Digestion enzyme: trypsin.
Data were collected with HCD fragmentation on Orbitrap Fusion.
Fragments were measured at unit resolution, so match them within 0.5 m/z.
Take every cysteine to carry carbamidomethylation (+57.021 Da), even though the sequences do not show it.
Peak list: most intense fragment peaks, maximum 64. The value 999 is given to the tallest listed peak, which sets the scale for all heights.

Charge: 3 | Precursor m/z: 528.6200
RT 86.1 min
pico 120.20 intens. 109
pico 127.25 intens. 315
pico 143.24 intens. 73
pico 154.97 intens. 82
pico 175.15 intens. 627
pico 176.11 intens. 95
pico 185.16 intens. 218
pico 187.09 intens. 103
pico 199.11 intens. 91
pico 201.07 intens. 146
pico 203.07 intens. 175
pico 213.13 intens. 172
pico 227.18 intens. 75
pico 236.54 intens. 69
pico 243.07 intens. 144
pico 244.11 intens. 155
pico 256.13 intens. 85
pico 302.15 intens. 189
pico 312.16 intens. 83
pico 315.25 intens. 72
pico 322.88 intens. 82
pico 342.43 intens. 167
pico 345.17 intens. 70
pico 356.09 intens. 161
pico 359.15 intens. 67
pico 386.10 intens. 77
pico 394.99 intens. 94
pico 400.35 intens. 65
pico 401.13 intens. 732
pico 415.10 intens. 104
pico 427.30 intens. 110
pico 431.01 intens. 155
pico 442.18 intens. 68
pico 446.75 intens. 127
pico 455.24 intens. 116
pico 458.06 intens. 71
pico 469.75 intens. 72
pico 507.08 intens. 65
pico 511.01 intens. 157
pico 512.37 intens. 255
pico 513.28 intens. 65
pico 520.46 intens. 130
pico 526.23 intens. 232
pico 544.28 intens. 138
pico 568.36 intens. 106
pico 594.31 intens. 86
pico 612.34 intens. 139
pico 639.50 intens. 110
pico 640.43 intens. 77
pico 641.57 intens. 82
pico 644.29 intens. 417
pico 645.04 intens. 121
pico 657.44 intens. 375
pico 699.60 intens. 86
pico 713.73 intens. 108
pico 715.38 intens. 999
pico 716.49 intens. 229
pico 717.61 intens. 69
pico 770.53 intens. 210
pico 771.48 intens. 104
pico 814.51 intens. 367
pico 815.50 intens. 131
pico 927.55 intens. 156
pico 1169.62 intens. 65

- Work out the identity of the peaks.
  {"175.15": "y1", "185.16": "b2-H2O", "203.07": "b2", "302.15": "b3", "322.88": "y5++", "401.13": "y3", "455.24": "y8-H2O++", "526.23": "b5-H2O", "544.28": "b5", "644.29": "y5", "657.44": "b6", "715.38": "y6", "716.49": "y6 M+1", "770.53": "b7", "771.48": "b7 M+1", "814.51": "y7", "815.50": "y7 M+1", "927.55": "y8", "1169.62": "y10"}

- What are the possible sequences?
  AMVLELLVADQPER
Chance of being right: 99%
Other candidates: none close